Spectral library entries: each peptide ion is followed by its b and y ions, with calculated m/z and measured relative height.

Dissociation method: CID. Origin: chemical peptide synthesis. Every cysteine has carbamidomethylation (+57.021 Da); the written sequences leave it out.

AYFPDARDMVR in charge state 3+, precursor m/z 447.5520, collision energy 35
	{175.119, 0.009} y1
	{203.118, 0.003} y3^2
	{235.108, 0.179} b2
	{260.631, 0.006} y4^2
	{274.187, 0.003} y2
	{374.200, 0.172} y6^2
	{382.176, 0.117} b3
	{405.228, 0.007} y3
	{431.714, 0.032} y7^2
	{480.240, 0.392} y8^2
	{520.255, 0.004} y4
	{553.774, 1.000} y9^2
	{594.256, 0.049} b5
	{635.306, 0.068} y10^2
	{665.293, 0.006} b6
	{676.356, 0.002} y5
	{747.393, 0.004} y6
	{821.394, 0.001} b7
	{959.473, 0.001} y8

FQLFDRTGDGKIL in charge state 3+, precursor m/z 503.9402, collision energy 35
	{187.144, 0.002} y3^2
	{245.186, 0.038} y2
	{276.134, 0.593} b2
	{301.679, 0.003} y6^2
	{352.203, 0.003} y7^2
	{373.281, 0.009} y3
	{389.218, 0.141} b3
	{404.211, 0.013} b6^2
	{430.253, 0.135} y8^2
	{430.302, 0.135} y4
	{454.735, 0.101} b7^2
	{483.246, 0.027} b8^2
	{487.767, 0.128} y9^2
	{536.287, 0.011} b4
	{540.759, 0.028} b9^2
	{545.329, 0.022} y5
	{561.301, 1.000} y10^2
	{569.270, 0.001} b10^2
	{602.351, 0.026} y6
	{633.317, 0.039} b11^2
	{651.314, 0.011} b5
	{681.872, 0.102} y12^2
	{689.859, 0.042} b12^2
	{703.398, 0.014} y7
	{807.415, 0.006} b6
	{859.500, 0.007} y8
	{908.462, 0.001} b7
	{965.484, 0.001} b8
	{974.527, 0.004} y9
	{1080.511, 0.002} b9
	{1121.595, 0.001} y10
	{1137.532, 0.001} b10
	{1265.627, 0.001} b11

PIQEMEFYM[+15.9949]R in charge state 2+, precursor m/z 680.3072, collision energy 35
	{211.144, 0.096} b2
	{322.154, 0.070} y2
	{339.203, 0.275} b3
	{381.168, 0.014} y5^2
	{446.688, 0.074} y6^2
	{468.245, 0.314} b4
	{485.218, 0.375} y3
	{575.239, 0.290} y8^2
	{599.286, 0.246} b5
	{631.781, 0.045} y9^2
	{632.286, 0.558} y4
	{728.328, 0.283} b6
	{761.329, 0.637} y5
	{875.397, 0.186} b7
	{892.369, 0.610} y6
	{1021.412, 0.727} y7
	{1038.460, 0.070} b8
	{1149.470, 1.000} y8
	{1185.495, 0.073} b9
	{1262.554, 0.055} y9

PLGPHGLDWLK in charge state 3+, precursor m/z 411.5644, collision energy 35
	{147.113, 0.062} y1
	{211.144, 0.098} b2
	{251.642, 0.337} b5^2
	{260.197, 0.013} y2
	{268.166, 0.025} b3
	{280.153, 0.105} b6^2
	{281.155, 0.003} y4^2
	{336.695, 0.019} b7^2
	{337.697, 0.016} y5^2
	{365.218, 0.049} b4
	{366.208, 0.044} y6^2
	{394.208, 0.252} b8^2
	{434.737, 0.311} y7^2
	{446.276, 0.198} y3
	{483.264, 0.048} y8^2
	{487.248, 0.150} b9^2
	{502.277, 0.051} b5
	{511.775, 0.671} y9^2
	{543.790, 0.054} b10^2
	{559.299, 0.032} b6
	{561.303, 0.085} y4
	{568.317, 1.000} y10^2
	{672.383, 0.007} b7
	{674.387, 0.052} y5
	{731.409, 0.359} y6
	{787.410, 0.042} b8
	{868.468, 0.012} y7
	{965.520, 0.001} y8
	{973.489, 0.062} b9
	{1022.542, 0.001} y9

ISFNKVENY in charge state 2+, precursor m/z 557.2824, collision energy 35
	{182.081, 0.256} y1
	{201.123, 0.264} b2
	{296.124, 0.429} y2
	{345.203, 0.006} b6^2
	{348.192, 0.018} b3
	{409.724, 0.032} b7^2
	{425.167, 0.175} y3
	{457.224, 0.428} y7^2
	{462.235, 0.097} b4
	{466.745, 0.663} b8^2
	{500.740, 0.071} y8^2
	{524.235, 0.131} y4
	{590.330, 0.163} b5
	{652.330, 0.127} y5
	{689.398, 0.386} b6
	{766.373, 0.319} y6
	{818.441, 0.767} b7
	{913.441, 1.000} y7
	{932.484, 0.480} b8
	{1000.473, 0.318} y8

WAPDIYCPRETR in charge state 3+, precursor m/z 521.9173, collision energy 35
	{175.119, 0.001} y1
	{203.108, 0.001} y3^2
	{258.124, 0.110} b2
	{276.167, 0.011} y2
	{281.159, 0.001} y4^2
	{329.685, 0.001} y5^2
	{355.176, 0.001} b3
	{405.209, 0.001} y3
	{409.701, 0.013} y6^2
	{470.203, 0.002} b4
	{491.232, 0.096} y7^2
	{547.774, 0.033} y8^2
	{561.310, 0.001} y4
	{583.287, 0.004} b5
	{605.288, 0.018} y9^2
	{644.793, 0.009} b10^2
	{653.814, 1.000} y10^2
	{658.363, 0.001} y5
	{689.333, 0.029} y11^2
	{746.351, 0.001} b6
	{818.394, 0.001} y6

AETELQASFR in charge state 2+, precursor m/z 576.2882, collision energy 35
	{175.119, 0.042} y1
	{201.087, 0.178} b2
	{302.135, 0.117} b3
	{322.187, 0.399} y2
	{361.203, 0.021} y6^2
	{409.219, 0.707} y3
	{431.177, 0.165} b4
	{476.248, 1.000} y8^2
	{480.257, 0.907} y4
	{540.770, 0.045} y9^2
	{544.261, 0.449} b5
	{608.315, 0.929} y5
	{672.320, 0.481} b6
	{721.399, 0.659} y6
	{743.357, 0.440} b7
	{830.389, 0.296} b8
	{850.442, 0.324} y7
	{951.489, 0.856} y8
	{977.457, 0.083} b9

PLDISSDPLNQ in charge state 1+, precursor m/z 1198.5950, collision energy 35
	{374.203, 0.003} y3
	{439.255, 0.071} b4
	{471.256, 0.439} y4
	{526.287, 0.065} b5
	{586.283, 0.079} y5
	{613.319, 0.049} b6
	{673.315, 0.031} y6
	{728.346, 1.000} b7
	{760.347, 0.098} y7
	{825.399, 0.032} b8
	{873.431, 0.062} y8
	{938.483, 0.251} b9
	{988.458, 0.031} y9
	{1052.526, 0.405} b10
	{1101.542, 0.006} y10